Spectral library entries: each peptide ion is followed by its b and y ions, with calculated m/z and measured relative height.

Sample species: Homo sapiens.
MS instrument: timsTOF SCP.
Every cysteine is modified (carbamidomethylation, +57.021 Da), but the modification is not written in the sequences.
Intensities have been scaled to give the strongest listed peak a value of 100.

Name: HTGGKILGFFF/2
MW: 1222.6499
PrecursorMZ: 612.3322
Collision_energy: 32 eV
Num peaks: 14
239.114 26 b2
296.135 79 b3
313.155 82 y2
353.157 58 b4
481.252 74 b5
594.336 36 b6
707.420 45 b7
743.413 100 y6
764.441 60 b8
871.508 43 y7
911.510 35 b9
928.529 31 y8
985.551 30 y9
1086.598 58 y10

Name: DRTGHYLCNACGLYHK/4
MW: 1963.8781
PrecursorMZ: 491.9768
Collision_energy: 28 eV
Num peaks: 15
284.135 62 b5++
284.172 30 y2
365.667 42 b6++
422.209 17 b7++
430.204 88 b4
447.235 95 y3
502.224 73 b8++
559.246 38 b9++
560.319 33 y4
567.263 97 b5
594.764 100 b10++
617.341 77 y5
730.327 34 b6
777.371 38 y6
843.411 15 b7

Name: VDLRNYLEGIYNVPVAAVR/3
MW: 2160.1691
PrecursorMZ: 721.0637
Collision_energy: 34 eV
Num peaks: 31
274.187 24 y2
306.695 24 y6++
345.224 21 y3
356.229 24 y7++
381.201 30 b6++
413.251 15 y8++
416.262 26 y4
484.288 28 b4
502.264 23 b8++
515.330 9 y5
530.775 20 b9++
551.324 9 y10++
587.317 47 b10++
598.331 12 b5
612.383 100 y6
668.848 27 b11++
711.451 16 y7
761.394 27 b6
775.404 14 b13++
782.430 14 y14++
823.930 30 b14++
825.494 25 y8
874.478 29 b7
908.983 11 b16++
917.502 12 y16++
944.502 7 b17++
988.557 14 y9
1003.521 23 b8
1060.542 13 b9
1101.641 10 y10
1173.626 9 b10

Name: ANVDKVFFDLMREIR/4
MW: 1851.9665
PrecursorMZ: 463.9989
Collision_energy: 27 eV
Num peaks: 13
288.203 46 y2
409.239 67 y6++
417.246 11 y3
466.753 51 y7++
540.287 33 y8++
613.821 100 y9++
627.346 34 b6
663.355 10 y10++
704.387 40 y5
727.403 68 y11++
784.916 16 y12++
891.472 5 y14++
932.498 18 y7

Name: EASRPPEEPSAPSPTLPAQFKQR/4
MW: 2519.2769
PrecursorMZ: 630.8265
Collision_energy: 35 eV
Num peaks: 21
201.087 35 b2
384.188 59 b7++
431.272 50 y3
437.748 65 y7++
444.220 46 b4
494.290 93 y8++
497.235 57 b9++
576.270 23 b11++
578.341 11 y4
593.341 90 y10++
636.857 80 y11++
685.383 100 y12++
706.399 55 y5
767.363 63 b15++
767.368 36 b7
777.437 65 y6
812.944 89 y15++
874.489 51 y7
896.411 62 b8
1080.496 64 b10
1185.674 10 y10